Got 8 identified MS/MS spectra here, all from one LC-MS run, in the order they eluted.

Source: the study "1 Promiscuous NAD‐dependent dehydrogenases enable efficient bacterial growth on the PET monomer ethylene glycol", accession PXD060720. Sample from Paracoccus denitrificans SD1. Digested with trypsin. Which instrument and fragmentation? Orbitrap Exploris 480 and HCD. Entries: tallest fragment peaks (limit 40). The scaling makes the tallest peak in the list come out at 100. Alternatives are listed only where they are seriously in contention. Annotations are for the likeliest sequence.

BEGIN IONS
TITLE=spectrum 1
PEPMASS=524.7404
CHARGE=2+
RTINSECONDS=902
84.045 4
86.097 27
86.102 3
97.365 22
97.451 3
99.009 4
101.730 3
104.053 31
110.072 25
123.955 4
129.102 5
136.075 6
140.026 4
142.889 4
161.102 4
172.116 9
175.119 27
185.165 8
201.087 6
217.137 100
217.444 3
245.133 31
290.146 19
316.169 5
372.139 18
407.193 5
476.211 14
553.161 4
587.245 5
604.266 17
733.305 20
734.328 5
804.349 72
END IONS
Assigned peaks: y1 175.119, y2 290.146, y4 476.211, y5 604.266, y6 733.305, y7 804.349, b2 245.133, b3 316.169, y5-NH3 587.245, a2 217.137, AE internal 201.087, E-H2O immonium 84.045, L/I immonium 86.097, M immonium 104.053
Sequences that fit:
  MLAEQADDR (99%)
Intensity explained: 73%; Taxon: Paracoccus denitrificans

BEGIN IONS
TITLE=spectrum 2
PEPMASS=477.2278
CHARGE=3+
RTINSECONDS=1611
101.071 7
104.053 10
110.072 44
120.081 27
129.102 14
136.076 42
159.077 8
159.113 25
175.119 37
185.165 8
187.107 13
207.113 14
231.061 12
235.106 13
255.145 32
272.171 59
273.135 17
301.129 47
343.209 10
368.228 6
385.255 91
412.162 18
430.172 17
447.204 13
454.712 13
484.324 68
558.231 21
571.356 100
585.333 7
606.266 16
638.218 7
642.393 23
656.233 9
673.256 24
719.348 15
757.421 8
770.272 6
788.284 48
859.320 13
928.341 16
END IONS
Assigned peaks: y1 175.119, y2 272.171, y3 385.255, y4 484.324, y5 571.356, y6 642.393, y7 757.421, b2 301.129, b3 430.172, b4 558.231, b5 673.256, b6 788.284, b7 859.320, y2-NH3 255.145, y3-NH3 368.228, b3-H2O 412.162, b5-NH3 656.233, b6-H2O 770.272, b8-H2O 928.341, a2 273.135, AS internal 159.077, SV-CO internal 159.113, SV internal 187.107, DD internal 231.061, Q immonium 101.071, H immonium 110.072, Y immonium 136.076
Sequences that fit:
  HYEQDDASVLPR (99%)
Intensity explained: 83%; Taxon: Paracoccus denitrificans

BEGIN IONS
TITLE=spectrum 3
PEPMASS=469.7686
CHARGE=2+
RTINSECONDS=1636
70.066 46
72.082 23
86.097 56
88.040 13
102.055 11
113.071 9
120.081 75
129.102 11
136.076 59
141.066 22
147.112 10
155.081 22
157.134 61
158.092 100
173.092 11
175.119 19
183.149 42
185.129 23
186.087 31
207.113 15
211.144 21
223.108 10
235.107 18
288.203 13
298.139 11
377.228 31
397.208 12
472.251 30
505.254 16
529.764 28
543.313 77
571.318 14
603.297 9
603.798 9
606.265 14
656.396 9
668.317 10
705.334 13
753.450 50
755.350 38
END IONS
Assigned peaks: y1 147.112, y5 543.313, y6 656.396, y7 753.450, y7 2+ 377.228, b2 186.087, y1-H2O 129.102, a2 158.092, PEA internal 298.139, PEAV internal 397.208, P immonium 70.066, V immonium 72.082, L/I immonium 86.097, E immonium 102.055
Sequences that fit:
  NAPLPEAVK (99%)
Intensity explained: 44%; Taxon: Paracoccus denitrificans

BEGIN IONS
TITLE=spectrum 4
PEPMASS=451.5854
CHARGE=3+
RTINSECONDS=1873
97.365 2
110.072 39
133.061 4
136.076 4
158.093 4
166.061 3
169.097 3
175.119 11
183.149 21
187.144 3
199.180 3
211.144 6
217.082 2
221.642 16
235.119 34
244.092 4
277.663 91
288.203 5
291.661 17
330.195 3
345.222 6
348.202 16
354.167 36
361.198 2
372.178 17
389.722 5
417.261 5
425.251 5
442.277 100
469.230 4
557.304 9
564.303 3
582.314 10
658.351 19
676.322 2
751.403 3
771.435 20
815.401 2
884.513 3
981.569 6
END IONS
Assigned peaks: y1 175.119, y3 345.222, y4 442.277, y4 2+ 221.642, y5 557.304, y6 658.351, y7 771.435, y8 884.513, y9 981.569, b2 235.119, b3 372.178, b4 469.230, b5 582.314, b5 2+ 291.661, b6 2+ 348.202, y1-NH3 158.093, y4-NH3 425.251, b3-H2O 354.167, b5-H2O 564.303, b7-H2O 2+ 389.722, PA internal 169.097, PI-CO internal 183.149, PI internal 211.144, TD internal 217.082, H immonium 110.072
Sequences that fit:
  HPHPILTDPAVR (99%)
Intensity explained: 76%; Taxon: Paracoccus denitrificans

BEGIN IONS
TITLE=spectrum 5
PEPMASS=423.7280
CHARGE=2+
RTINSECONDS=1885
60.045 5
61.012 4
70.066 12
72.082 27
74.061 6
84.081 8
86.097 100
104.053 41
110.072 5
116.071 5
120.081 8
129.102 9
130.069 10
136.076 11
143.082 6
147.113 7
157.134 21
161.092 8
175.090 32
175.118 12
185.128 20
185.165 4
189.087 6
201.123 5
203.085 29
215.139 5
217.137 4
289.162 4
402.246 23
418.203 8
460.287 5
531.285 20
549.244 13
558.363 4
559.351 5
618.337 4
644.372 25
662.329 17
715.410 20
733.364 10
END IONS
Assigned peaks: y1 175.118, y4 402.246, y5 531.285, y6 644.372, y7 715.410, b2 203.085, a2 175.090, L/I immonium 86.097, M immonium 104.053
Sequences that fit:
  MALEGGIR (95%)
Intensity explained: 53%; Taxon: Paracoccus denitrificans
Looks chimeric with: IALMEGGR/2 at m/z 423.73, with b2 185.128, y3 289.162, y4 418.203, y5 549.244, y6 662.329, y7 733.364

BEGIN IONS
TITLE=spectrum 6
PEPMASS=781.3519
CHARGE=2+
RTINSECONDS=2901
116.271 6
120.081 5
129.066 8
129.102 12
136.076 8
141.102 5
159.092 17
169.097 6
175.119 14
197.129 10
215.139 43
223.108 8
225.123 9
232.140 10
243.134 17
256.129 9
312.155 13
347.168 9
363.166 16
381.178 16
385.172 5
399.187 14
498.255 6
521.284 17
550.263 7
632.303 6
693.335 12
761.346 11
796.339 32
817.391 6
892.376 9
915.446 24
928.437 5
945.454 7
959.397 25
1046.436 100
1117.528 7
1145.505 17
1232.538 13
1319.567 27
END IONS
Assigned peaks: y1 175.119, y4 521.284, y6 693.335, y7 796.339, y8 959.397, y9 1046.436, y10 1145.505, y11 1232.538, y12 1319.567, b2 243.134, b2-H2O 225.123, b3-H2O 312.155, b4-H2O 399.187, b5-H2O 498.255, a2 215.139, F immonium 120.081, Y immonium 136.076
Sequences that fit:
  EISSVSYCGDFQAR (90%)
Taxon: Paracoccus denitrificans

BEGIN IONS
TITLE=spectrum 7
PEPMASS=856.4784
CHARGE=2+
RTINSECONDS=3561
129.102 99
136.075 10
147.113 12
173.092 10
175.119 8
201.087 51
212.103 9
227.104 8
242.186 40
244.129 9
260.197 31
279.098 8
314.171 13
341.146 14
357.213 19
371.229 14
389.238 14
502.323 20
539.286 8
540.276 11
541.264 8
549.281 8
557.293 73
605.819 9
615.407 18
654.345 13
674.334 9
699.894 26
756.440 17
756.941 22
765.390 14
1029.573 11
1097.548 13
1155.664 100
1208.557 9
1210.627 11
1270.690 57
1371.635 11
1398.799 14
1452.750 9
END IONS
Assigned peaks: y1 147.113, y2 260.197, y3 389.238, y4 502.323, y5 615.407, y10 1155.664, y11 1270.690, y12 2+ 699.894, y13 2+ 756.440, b2 201.087, b3 314.171, b5 557.293, b6 654.345, b10 1097.548, b10 2+ 549.281, b11 1210.627, b11 2+ 605.819, b13 1452.750, y1-H2O 129.102, y2-H2O 242.186, y3-H2O 371.229, b5-H2O 539.286, a2 173.092, PE internal 227.104, KD internal 244.129, PEN internal 341.146, IKD internal 357.213, PENTV internal 541.264, y13 2+ isotope 756.941
Sequences that fit:
  AEIKDPENTVIIELK (99%)
Intensity explained: 87%; Taxon: Paracoccus denitrificans

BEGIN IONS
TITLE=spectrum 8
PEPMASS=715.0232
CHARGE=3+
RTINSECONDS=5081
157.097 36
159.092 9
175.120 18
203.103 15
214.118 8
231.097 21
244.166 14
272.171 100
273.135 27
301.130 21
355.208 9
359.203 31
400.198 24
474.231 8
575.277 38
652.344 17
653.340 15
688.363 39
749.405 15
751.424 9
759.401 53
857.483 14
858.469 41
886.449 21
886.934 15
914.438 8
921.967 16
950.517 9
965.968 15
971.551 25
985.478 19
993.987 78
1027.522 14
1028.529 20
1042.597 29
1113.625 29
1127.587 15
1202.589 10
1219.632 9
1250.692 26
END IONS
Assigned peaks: y1 175.120, y2 272.171, y3 359.203, y4 474.231, y5 575.277, y6 688.363, y7 759.401, y8 858.469, y9 971.551, y10 1042.597, y11 1113.625, y12 1250.692, y16 2+ 886.449, y17 2+ 921.967, y19 2+ 993.987, b2 157.097, b3 214.118, y19-NH3 2+ 985.478
Sequences that fit:
  GVGSANMEFHAAIVALTDSPR (99%)
Intensity explained: 65%; Taxon: Paracoccus denitrificans